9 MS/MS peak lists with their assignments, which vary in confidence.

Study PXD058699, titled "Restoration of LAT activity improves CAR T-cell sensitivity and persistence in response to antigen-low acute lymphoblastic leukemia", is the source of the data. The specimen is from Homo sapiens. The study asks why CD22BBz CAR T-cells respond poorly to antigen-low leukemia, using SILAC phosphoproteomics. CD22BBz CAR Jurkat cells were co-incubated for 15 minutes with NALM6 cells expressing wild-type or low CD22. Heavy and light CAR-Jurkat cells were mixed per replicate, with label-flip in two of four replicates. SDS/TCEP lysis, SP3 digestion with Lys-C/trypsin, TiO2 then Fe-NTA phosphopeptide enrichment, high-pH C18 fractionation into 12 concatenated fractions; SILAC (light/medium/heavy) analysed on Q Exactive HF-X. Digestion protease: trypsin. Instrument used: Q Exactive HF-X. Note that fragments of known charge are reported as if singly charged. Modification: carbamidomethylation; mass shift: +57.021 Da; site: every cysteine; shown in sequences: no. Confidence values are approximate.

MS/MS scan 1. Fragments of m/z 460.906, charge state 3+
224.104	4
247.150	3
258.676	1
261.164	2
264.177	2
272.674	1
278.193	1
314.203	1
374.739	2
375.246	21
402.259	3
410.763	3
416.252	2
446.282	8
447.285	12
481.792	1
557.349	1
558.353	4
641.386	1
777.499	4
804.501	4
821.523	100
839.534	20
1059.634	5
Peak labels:
- y4, 416.252
- y9²⁺, 481.792
- y10, 1059.634
- b3-H3PO4, 224.104
Sequence: S[+79.9663]PGPPALKHPATK (probable, 90%)
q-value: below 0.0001
Protein match: Interferon regulatory factor 2-binding protein 1 (IRF2BP1, Q8IU81)

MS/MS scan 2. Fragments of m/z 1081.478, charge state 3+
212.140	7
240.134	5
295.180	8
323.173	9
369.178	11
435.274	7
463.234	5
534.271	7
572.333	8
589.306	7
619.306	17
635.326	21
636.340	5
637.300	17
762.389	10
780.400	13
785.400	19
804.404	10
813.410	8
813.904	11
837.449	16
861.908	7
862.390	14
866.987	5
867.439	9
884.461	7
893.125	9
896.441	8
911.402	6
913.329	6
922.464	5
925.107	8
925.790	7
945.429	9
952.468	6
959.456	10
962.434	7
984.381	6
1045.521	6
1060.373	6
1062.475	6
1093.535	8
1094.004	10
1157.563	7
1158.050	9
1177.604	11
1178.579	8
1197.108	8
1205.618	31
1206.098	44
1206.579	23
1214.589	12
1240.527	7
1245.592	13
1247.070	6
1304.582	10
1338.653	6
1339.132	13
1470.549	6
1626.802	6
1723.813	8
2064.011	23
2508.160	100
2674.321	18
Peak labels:
- y3, 435.274
- y4, 572.333
- y6, 837.449
- y7, 952.468
- y9, 1177.604
- y9²⁺, 589.306
- y14²⁺, 862.390
- b8, 637.300
- b12, 959.456
- y14-H3PO4²⁺, 813.410
- y16-H3PO4²⁺, 945.429
- y23-H3PO4, 2508.160
- y25-H3PO4²⁺, 1338.653
- internal-PPQ, 323.173
- y14-H3PO4²⁺ M+1, 813.904
Sequence: AGADGPPAPPGAPQAPS[+79.9663]PPQGS[+79.9663]PQDQHHFLR (probable, 90%)
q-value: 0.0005
Protein match: Protein cramped-like (CRAMP1, Q96RY5)

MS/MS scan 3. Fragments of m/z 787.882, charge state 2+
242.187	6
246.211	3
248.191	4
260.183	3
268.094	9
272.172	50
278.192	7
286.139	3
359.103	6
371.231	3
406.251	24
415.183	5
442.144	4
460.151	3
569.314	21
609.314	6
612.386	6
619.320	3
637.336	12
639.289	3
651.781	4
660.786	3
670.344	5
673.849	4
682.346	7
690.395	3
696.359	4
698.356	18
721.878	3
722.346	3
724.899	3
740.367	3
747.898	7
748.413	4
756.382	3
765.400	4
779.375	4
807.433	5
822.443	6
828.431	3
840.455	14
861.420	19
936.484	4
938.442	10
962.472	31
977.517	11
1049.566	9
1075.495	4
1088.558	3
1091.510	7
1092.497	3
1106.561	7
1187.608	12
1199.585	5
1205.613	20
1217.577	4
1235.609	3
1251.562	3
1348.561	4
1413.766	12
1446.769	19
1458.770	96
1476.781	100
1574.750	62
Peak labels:
- y2, 272.172
- y5, 639.289
- y8, 938.442
- y9, 1075.495
- b2, 242.187
- b3, 371.231
- b5, 637.336
- b7, 807.433
- b8, 936.484
- b9, 1049.566
- y8-H3PO4, 840.455
- y9-H3PO4, 977.517
- y10-H3PO4, 1106.561
- y11-H3PO4, 1235.609
- y12-H3PO4²⁺, 682.346
- y12-H2O²⁺, 722.346
- b5-H2O, 619.320
- b11-H3PO4, 1205.613
- prec-NH3²⁺, 779.375
Sequence: LKEEHGIELSS[+79.9663]PR (probable, 95%)
Protein match: Chromodomain-helicase-DNA-binding protein 2 (CHD2, O14647)

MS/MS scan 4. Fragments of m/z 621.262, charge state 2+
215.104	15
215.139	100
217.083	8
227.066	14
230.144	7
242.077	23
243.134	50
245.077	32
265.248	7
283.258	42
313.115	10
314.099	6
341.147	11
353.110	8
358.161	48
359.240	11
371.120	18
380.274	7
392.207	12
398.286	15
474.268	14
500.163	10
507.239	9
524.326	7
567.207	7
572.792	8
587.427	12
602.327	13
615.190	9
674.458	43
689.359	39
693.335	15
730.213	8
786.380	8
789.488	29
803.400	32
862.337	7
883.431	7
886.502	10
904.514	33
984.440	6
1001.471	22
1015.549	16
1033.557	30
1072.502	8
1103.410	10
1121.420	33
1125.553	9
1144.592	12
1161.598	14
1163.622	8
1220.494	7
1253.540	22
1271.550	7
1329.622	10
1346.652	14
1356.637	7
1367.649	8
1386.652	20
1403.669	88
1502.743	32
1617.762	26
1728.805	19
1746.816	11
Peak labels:
- y3, 359.240
- y4, 474.268
- y5, 602.327
- y6, 689.359
- y7, 803.400
- y7-NH3, 786.380
- y9-H3PO4, 1001.471
- y10-H3PO4, 1072.502
- b4-H3PO4, 341.147
Sequence: AAS[+79.9663]ENSQDALR (probable, 90%)
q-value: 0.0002
Protein match: DNA-binding protein Ikaros (IKZF1, Q13422)

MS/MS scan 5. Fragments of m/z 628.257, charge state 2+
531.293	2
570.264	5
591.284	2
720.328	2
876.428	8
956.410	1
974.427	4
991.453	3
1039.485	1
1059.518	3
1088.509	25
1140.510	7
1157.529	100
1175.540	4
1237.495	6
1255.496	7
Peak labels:
- y7, 591.284
- y8, 720.328
- y9, 876.428
- y10, 991.453
- y11, 1088.509
- y10-NH3, 974.427
Sequence: S[+79.9663]PDREASGSGGR (probable, 90%)
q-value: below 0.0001
Protein match: NF-kappa-B-activating protein (NKAP, Q8N5F7)

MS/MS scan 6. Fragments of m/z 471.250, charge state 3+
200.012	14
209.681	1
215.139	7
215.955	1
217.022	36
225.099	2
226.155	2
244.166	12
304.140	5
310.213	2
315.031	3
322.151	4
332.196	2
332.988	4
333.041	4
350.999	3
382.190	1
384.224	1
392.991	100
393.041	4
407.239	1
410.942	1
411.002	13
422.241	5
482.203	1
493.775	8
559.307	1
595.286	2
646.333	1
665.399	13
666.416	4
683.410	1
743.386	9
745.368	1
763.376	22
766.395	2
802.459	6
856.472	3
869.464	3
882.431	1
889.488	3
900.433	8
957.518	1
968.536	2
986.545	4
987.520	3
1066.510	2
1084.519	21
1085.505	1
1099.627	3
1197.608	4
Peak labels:
- y2, 244.166
- y4, 482.203
- y5, 595.286
- y7, 763.376
- y7²⁺, 382.190
- y8, 900.433
- y10, 1084.519
- y11, 1197.608
- b2, 215.139
- y2-H2O, 226.155
- y4-H3PO4, 384.224
- y7-H3PO4, 665.399
- y7-H2O, 745.368
- y8-H3PO4, 802.459
- y8-H2O, 882.431
- y9-H3PO4, 889.488
- y10-H3PO4, 986.545
- y10-H2O, 1066.510
- y10-H3PO4²⁺, 493.775
- y11-H3PO4, 1099.627
- b3-H2O, 310.213
- internal-PSH-H2O, 304.140
- internal-PSH, 322.151
Sequence: ITLPSHPALGT[+79.9663]PK (confident, 99%)
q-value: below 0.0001
Protein match: Histone deacetylase complex subunit SAP130 (SAP130, Q9H0E3)

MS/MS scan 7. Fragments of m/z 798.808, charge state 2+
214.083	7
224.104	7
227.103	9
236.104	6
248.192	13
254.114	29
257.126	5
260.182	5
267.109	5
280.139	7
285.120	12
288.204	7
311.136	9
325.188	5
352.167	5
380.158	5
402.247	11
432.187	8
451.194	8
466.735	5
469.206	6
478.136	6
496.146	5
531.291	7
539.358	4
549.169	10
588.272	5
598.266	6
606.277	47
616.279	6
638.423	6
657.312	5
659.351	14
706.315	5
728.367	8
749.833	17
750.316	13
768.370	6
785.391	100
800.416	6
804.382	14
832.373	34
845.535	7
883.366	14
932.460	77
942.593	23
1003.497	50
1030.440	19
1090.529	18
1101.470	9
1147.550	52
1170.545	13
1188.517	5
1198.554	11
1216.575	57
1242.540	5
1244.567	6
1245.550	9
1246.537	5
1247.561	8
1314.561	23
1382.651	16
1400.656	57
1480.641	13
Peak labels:
- y2, 288.204
- y3, 402.247
- y4, 531.291
- y5, 659.351
- y7, 883.366
- y8, 1030.440
- y9, 1101.470
- y10, 1188.517
- b5, 496.146
- y6-H3PO4, 728.367
- y7-H3PO4, 785.391
- y8-H3PO4, 932.460
- y8-H3PO4²⁺, 466.735
- y9-H3PO4, 1003.497
- y10-H3PO4, 1090.529
- y11-H3PO4, 1147.550
- y12-H3PO4, 1314.561
- y13-H3PO4²⁺, 706.315
- b3-H3PO4, 254.114
- b4-H3PO4, 311.136
- b5-H2O, 478.136
- b6-H3PO4, 469.206
- b6-H2O, 549.169
- b7-H3PO4, 616.279
- prec-H3PO4²⁺, 749.833
Sequence: SPS[+79.9663]GSAFGS[+79.9663]QENLR (possible, 60%); else S[+79.9663]PSGSAFGS[+79.9663]QENLR (unlikely, 35%)
Protein match: Dedicator of cytokinesis protein 7 (DOCK7, Q96N67)

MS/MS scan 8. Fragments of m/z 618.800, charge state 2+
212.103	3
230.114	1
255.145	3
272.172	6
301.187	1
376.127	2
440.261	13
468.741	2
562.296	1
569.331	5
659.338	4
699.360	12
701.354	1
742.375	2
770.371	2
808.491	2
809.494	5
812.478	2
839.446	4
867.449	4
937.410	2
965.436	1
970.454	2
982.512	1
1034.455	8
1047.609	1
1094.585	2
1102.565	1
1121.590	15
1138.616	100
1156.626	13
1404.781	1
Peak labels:
- y2, 272.172
- y4, 440.261
- b8, 965.436
- y2-NH3, 255.145
- y9-H3PO4, 982.512
- b6-H3PO4, 699.360
- b8-H3PO4, 867.449
Sequence: RVCTIS[+79.9663]PAPR (possible, 50%); else RVCT[+79.9663]ISPAPR (possible, 40%)
Protein match: Protein CBFA2T2 (CBFA2T2, O43439)

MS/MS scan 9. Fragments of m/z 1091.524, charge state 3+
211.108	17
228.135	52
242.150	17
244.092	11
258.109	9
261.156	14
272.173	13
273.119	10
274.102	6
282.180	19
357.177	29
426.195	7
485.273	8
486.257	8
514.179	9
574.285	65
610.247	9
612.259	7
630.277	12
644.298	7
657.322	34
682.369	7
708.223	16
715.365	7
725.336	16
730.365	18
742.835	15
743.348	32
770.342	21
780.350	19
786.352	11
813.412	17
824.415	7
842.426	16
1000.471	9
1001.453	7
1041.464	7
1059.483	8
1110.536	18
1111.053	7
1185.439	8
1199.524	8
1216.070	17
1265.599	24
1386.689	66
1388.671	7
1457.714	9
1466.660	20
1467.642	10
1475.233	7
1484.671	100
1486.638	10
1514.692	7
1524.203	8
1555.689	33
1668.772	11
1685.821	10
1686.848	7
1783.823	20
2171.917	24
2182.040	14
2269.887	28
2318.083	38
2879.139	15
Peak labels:
- y3, 261.156
- y6, 574.285
- y10, 1041.464
- y12, 1199.524
- y15, 1484.671
- y15²⁺, 742.835
- y16, 1555.689
- y17, 1668.772
- y18, 1783.823
- y23, 2318.083
- y24²⁺, 1216.070
- y25²⁺, 1265.599
- b2, 228.135
- b3, 357.177
- b6, 630.277
- b7, 743.348
- b8, 842.426
- y7-H3PO4, 657.322
- y15-H3PO4, 1386.689
- y15-H2O, 1466.660
- y15-NH3, 1467.642
- y16-H3PO4, 1457.714
- y18-H3PO4, 1685.821
- y23-H3PO4²⁺, 1110.536
- y30-NH3²⁺, 1514.692
- b2-NH3, 211.108
- b6-H2O, 612.259
- b7-H2O, 725.336
- b8-H2O, 824.415
- a7, 715.365
- internal-EGG, 244.092
- internal-QE, 258.109
- internal-SNA, 273.119
- internal-TGD, 274.102
- internal-LAP, 282.180
Sequence: VQETGDIVISNAYVDLAPTSGTSAKT[+79.9663]PSEGGK (probable, 85%); else something else (unlikely, 15%)
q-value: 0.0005
Protein match: Peroxisomal multifunctional enzyme type 2 (HSD17B4, P51659)